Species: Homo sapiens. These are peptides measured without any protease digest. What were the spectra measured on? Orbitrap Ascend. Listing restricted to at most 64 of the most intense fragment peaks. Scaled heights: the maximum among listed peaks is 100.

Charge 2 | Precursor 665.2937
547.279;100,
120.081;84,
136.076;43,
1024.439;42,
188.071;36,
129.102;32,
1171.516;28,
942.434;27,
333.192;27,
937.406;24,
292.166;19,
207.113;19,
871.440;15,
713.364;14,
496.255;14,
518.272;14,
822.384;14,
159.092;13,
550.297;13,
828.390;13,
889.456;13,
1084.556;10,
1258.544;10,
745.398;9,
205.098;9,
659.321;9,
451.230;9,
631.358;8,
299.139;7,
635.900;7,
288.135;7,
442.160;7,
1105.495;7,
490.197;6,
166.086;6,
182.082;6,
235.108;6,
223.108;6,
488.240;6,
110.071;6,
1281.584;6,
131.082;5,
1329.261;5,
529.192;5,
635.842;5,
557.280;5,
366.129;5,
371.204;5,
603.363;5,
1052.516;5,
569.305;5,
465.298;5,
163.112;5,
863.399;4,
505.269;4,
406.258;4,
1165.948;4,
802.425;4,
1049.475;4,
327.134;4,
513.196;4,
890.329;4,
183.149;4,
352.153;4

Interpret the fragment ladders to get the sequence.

The precursor sits at m/z 665.2937 with charge 2+, so the neutral mass is 1328.573 Da.

For the y series, read from the C-terminus and start from water plus a proton (19.018):
y1 205.098: +186.080 = W
y2 333.192: +128.094 = K
y3 496.255: +163.063 = Y
y4 659.321: +163.066 = Y
y5 822.384: +163.063 = Y
y6 937.406: +115.022 = D
y7 1024.439: +87.033 = S
y8 1171.516: +147.077 = F
y9 1258.544: +87.028 = S
MH+ minus the last y ion: 71.04 = A

The match is ASFSDYYYKW (calculated mass 1328.571 Da).

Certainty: very high, 99%
Ion assignments: 120.08 is imm(F); 131.08 is a2; 136.08 is imm(Y); 159.09 is imm(W); 205.10 is y1; 288.14 is b3-H2O; 333.19 is y2; 366.13 is internal SDY; 442.16 is internal DYY; 490.20 is b5-H2O; 496.26 is y3; 513.20 is internal FSDY; 529.19 is internal SDYY; 659.32 is y4; 822.38 is y5; 937.41 is y6; 1024.44 is y7; 1171.52 is y8; 1258.54 is y9